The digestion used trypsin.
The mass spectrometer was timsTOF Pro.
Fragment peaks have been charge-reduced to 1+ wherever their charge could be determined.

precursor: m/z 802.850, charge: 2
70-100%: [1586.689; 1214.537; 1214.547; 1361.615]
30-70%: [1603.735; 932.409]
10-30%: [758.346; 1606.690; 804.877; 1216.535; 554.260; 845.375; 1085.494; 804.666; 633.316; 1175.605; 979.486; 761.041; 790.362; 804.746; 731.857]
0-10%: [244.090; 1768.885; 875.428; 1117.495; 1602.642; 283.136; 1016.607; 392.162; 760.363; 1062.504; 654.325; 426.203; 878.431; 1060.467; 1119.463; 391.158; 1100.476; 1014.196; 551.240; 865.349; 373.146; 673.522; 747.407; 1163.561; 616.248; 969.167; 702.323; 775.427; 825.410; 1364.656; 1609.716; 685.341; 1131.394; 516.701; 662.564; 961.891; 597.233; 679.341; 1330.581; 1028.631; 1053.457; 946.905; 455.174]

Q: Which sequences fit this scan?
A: QDFPGQSSGFEYSR
Chance of being right: 0.99
Next best: none in contention

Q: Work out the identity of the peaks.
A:
b2	244.090
b3-H2O	373.146
b3	391.158
y4	554.260
y6	758.346
y7	845.375
y8	932.409
y9	1060.467
y10-NH3	1100.476
y10	1117.495
y11	1214.547
y12	1361.615

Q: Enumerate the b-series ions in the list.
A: b2 and b3.

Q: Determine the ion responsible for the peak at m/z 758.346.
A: The signal at m/z 758.346 is annotated y6: the last 6 residues (GFEYSR), charge 1+.

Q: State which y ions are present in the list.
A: y4, y6, y7, y8, y9, y10, y11 and y12.